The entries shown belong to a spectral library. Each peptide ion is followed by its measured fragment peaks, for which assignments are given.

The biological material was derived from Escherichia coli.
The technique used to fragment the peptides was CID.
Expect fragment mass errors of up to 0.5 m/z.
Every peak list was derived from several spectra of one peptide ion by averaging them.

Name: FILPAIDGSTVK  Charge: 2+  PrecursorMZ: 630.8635
233.20	13	a2
234.30	1	?
261.20	18	b2
262.30	2	?
329.30	2	y3-H2O
374.30	10	b3
375.30	2	b3 13C
444.40	17	y9 2+
491.30	3	y5
499.80	2	?
500.80	41	y10 2+
505.70	1	?
542.30	2	?
545.00	1	?
553.30	1	?
559.50	1	?
562.50	1	?
585.20	1	?
588.30	1	?
589.60	2	?
594.10	1	?
595.50	1	?
600.30	1	?
601.50	1	?
602.30	1	?
603.20	1	?
606.30	6	y6
637.40	2	?
655.40	2	?
688.30	1	?
699.50	1	?
719.40	5	y7
720.40	1	y7 13C
770.60	2	?
779.10	1	?
790.40	4	y8
791.40	1	y8 13C
832.40	2	?
887.50	100	y9
888.50	27	y9 13C
889.30	1	?
902.50	1	?
1000.50	24	y10
1001.60	8	y10 13C
Certainty: secure

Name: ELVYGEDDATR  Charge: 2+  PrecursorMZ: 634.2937
215.10	5	a2
225.30	2	?
243.10	8	b2
263.30	2	?
276.20	2	y2
296.30	4	?
306.30	4	?
324.30	8	b3-H2O
329.30	5	y3-H2O
342.30	8	b3
347.30	2	y3
350.30	3	?
455.00	2	?
459.30	4	?
460.30	2	?
462.30	4	y4
463.80	24	y8 2+
465.30	2	?
469.20	4	?
477.40	4	a4
480.20	2	?
486.40	2	?
487.40	9	b4-H2O
488.30	2	b4-H2O 13C
503.40	3	?
504.40	3	?
505.30	5	b4
513.40	18	y9 2+
516.40	2	?
519.30	2	?
544.20	6	?
545.20	2	?
548.60	6	?
549.40	4	?
562.70	2	?
570.10	2	?
573.40	3	?
577.20	25	y5
578.40	5	?
594.50	5	?
598.40	2	?
601.00	3	?
602.00	2	?
602.60	5	?
603.60	2	?
607.40	2	?
673.30	2	b6-H2O
688.00	2	?
693.00	12	?
706.40	15	y6
707.40	3	y6 13C
731.60	3	?
732.50	3	?
745.60	4	?
746.40	2	?
749.60	6	?
763.40	100	y7
764.40	29	y7 13C
908.40	3	y8-H2O
926.50	76	y8
927.30	27	?
952.60	2	?
1025.40	16	y9
1026.60	9	y9 13C
Certainty: secure

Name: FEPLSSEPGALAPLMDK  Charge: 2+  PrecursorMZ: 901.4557
460.30	4	?
514.20	8	?
603.30	22	y5
604.30	7	y5 13C
673.40	5	?
674.30	12	y6
735.40	8	?
736.40	8	?
737.50	5	?
745.50	4	?
754.50	13	y15-H2O 2+
763.60	100	y15 2+
764.40	7	?
772.30	8	b7-H2O
773.40	4	b7-H2O 13C
785.70	5	?
786.50	8	?
787.50	8	y7
790.30	15	b7
791.50	5	?
794.30	4	?
795.10	4	?
812.50	4	?
828.50	4	?
829.60	3	?
839.40	4	?
851.90	3	?
856.40	12	?
857.50	11	?
858.60	4	?
865.70	4	?
866.50	8	?
869.70	3	?
874.60	6	?
966.50	9	?
997.50	4	b10-H2O
998.40	5	?
999.40	4	?
1000.50	3	?
1012.50	99	y10
1013.50	47	y10 13C
1014.50	11	?
1015.50	6	?
1016.50	4	?
1037.50	4	?
1067.50	23	?
1068.60	12	?
1128.60	8	b11
1129.50	4	b11 13C
1141.40	9	y11
1142.50	5	y11 13C
1145.50	3	?
1146.50	4	?
1152.50	10	?
1181.50	4	b12-H2O
1199.50	14	b12
1200.40	8	b12 13C
1228.50	14	y12
1229.50	8	y12 13C
1311.50	4	?
1315.50	11	y13
1316.50	7	y13 13C
1418.60	3	?
1525.70	4	y15
Certainty: secure

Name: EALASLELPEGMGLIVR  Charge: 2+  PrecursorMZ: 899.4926
383.10	2	?
385.40	2	b4
387.30	2	y3
454.30	1	?
496.30	3	?
549.20	2	?
557.30	7	?
558.40	2	?
567.20	3	b6-H2O
585.30	3	b6
625.30	5	?
627.30	2	?
688.50	2	?
696.30	10	b7-H2O
697.40	3	b7-H2O 13C
698.40	2	?
714.40	10	b7
715.40	3	b7 13C
738.20	8	?
739.50	3	?
745.50	5	y7
746.40	2	y7 13C
782.40	2	?
791.30	2	?
799.40	3	?
800.20	2	?
809.30	19	b8-H2O
810.30	7	b8-H2O 13C
811.20	2	?
822.10	2	?
827.40	24	b8
828.40	9	b8 13C
846.30	2	?
857.30	2	?
864.10	2	?
869.10	2	?
872.50	2	?
873.50	14	?
874.50	2	?
881.40	6	?
882.20	3	?
971.50	100	y9
972.50	45	y9 13C
973.60	11	?
1053.50	2	b10
1084.60	23	y10
1085.60	13	y10 13C
1086.60	4	?
1213.50	17	y11
1214.60	10	y11 13C
1215.60	3	?
1223.40	2	?
1241.30	3	?
1242.60	2	?
1326.70	4	y12
1327.70	3	y12 13C
1328.70	2	?
1411.60	3	b14
1412.60	2	b14 13C
1413.80	5	y13
1414.70	3	y13 13C
1524.70	2	?
1623.80	2	b16
1624.70	2	b16 13C
Certainty: secure

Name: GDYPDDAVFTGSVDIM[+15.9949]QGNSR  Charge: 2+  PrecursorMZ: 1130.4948
433.30	7	?
624.30	6	?
644.30	14	?
645.30	8	?
708.40	21	y6
716.40	8	?
734.40	6	b7
757.50	11	?
758.50	6	?
815.40	9	b8-H2O
821.40	20	y7
822.50	9	y7 13C
833.30	24	b8
834.50	9	?
872.40	20	?
873.50	7	?
936.40	50	y8
937.40	22	y8 13C
938.40	6	?
954.20	9	?
963.10	36	y18 2+
964.10	11	?
971.50	6	?
980.30	12	b9
981.40	10	?
1013.00	6	?
1035.40	19	y9
1036.50	9	y9 13C
1044.70	22	y19 2+
1045.50	11	?
1058.50	22	?
1059.50	8	?
1063.40	8	b10-H2O
1081.30	12	b10
1082.60	8	?
1089.80	8	?
1098.80	8	?
1179.40	59	y11
1180.50	42	y11 13C
1181.50	12	?
1216.50	11	?
1217.50	8	?
1226.50	8	?
1280.50	67	y12
1281.50	38	y12 13C
1282.40	16	?
1288.40	7	?
1306.50	7	b13-H2O
1307.50	11	?
1324.40	10	b13
1363.60	16	?
1364.60	9	?
1409.70	9	y13-H2O
1410.60	10	y13-NH3
1427.60	100	y13
1428.50	80	y13 13C
1429.60	22	?
1439.40	6	?
1526.70	20	y14
1527.70	18	y14 13C
1535.70	6	b15-NH3
1552.70	7	b15
1597.70	13	y15
1598.70	14	y15 13C
Certainty: secure